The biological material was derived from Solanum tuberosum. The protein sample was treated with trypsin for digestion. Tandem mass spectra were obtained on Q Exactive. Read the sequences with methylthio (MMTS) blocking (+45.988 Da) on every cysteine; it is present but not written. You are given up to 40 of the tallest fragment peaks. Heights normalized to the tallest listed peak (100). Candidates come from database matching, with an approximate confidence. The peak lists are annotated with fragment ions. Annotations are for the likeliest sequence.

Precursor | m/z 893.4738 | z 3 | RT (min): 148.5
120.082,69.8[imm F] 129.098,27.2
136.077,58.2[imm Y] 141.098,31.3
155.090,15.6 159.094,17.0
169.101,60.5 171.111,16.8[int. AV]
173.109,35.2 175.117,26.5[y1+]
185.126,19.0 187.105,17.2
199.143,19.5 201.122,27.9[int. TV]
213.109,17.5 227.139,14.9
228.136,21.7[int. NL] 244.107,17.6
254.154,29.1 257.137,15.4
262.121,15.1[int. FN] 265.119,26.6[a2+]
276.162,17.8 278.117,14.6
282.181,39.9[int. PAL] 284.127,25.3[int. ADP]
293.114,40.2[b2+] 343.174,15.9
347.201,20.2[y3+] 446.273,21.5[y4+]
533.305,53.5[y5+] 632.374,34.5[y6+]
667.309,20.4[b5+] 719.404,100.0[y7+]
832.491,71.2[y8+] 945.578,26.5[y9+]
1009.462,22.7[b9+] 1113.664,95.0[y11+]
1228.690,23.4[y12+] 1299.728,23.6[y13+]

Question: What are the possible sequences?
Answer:
* YEFNLVDGAVATVADPALLSVSVATR | 0.99

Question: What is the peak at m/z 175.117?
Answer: That's y1+ at m/z 175.117, in other words the last residue (R), charge 1+.

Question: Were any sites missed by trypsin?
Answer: Zero.